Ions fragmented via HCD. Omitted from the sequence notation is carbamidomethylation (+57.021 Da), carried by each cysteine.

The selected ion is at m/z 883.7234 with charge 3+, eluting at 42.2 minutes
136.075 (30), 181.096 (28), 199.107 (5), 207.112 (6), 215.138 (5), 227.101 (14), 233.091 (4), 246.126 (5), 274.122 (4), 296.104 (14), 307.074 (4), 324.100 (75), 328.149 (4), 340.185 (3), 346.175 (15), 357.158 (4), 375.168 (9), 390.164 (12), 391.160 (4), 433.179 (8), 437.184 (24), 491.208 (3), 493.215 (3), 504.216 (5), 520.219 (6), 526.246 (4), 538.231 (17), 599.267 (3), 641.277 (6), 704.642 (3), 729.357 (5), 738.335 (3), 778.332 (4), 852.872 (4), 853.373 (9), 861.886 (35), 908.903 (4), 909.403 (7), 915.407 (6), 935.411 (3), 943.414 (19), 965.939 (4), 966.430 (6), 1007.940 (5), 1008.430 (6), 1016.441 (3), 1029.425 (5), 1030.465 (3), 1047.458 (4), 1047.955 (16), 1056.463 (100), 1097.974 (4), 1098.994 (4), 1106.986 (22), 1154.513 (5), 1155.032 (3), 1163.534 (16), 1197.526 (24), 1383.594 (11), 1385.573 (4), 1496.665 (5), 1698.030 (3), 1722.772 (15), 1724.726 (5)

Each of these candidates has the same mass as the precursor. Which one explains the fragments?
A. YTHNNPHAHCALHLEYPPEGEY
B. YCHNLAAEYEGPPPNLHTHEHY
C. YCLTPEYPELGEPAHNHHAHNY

Answer: C, YCLTPEYPELGEPAHNHHAHNY. Matching b and y ions: 1 for A, 2 for B and 19 for C.

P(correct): 99%
Fragment matches:
136.075 → imm(Y)
181.096 → internal TP-H2O
199.107 → internal TP
215.138 → internal LT
227.101 → internal PE
246.126 → internal CL-CO
274.122 → internal CL
296.104 → a2+
324.100 → b2+
328.149 → internal TPE
340.185 → internal PEL
357.158 → internal CLT-H2O
375.168 → internal CLT
390.164 → internal PEY
433.179 → y3+
437.184 → b3+
491.208 → internal TPEY
504.216 → y4+
520.219 → b4-H2O+
526.246 → internal PELGE
538.231 → b4+
599.267 → y10++
641.277 → y5+
778.332 → y6+
852.872 → y15-H2O++
853.373 → y15-NH3++
861.886 → y15++
943.414 → y16++
1007.940 → y17++
1029.425 → y8+
1047.458 → y18-H2O++
1047.955 → y18-NH3++
1056.463 → y18++
1097.974 → y19-H2O++
1106.986 → y19++
1154.513 → y20-H2O++
1155.032 → y20-NH3++
1163.534 → y20++
1197.526 → y10+
1383.594 → y12+
1496.665 → y13+
1722.772 → y15+